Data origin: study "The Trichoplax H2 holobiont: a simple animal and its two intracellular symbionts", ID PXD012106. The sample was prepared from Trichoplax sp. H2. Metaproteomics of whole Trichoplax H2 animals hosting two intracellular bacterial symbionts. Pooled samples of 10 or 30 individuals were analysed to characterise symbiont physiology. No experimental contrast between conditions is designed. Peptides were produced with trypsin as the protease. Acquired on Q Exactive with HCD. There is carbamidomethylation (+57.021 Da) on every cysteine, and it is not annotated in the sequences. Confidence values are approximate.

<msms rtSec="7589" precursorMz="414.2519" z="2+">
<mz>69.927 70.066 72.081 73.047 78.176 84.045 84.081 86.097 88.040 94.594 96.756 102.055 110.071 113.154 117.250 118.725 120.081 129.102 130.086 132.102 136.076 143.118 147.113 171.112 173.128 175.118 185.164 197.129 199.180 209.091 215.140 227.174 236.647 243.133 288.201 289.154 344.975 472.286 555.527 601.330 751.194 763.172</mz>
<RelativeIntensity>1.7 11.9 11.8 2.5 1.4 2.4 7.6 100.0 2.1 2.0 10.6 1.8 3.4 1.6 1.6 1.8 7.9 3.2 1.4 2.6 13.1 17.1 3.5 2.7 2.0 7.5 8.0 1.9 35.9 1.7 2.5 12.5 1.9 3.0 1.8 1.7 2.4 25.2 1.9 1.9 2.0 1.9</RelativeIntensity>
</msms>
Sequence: LLEPSLR (confidence 80%)
Labelled peaks:
mz,ion
175.12,y1
288.20,y2
472.29,y4
236.65,y4(2+)
601.33,y5
227.17,b2
199.18,a2
215.14,internal LE-CO
243.13,internal LE
70.07,imm(P)
84.05,imm(E-H2O)
86.10,imm(L/I)
102.06,imm(E)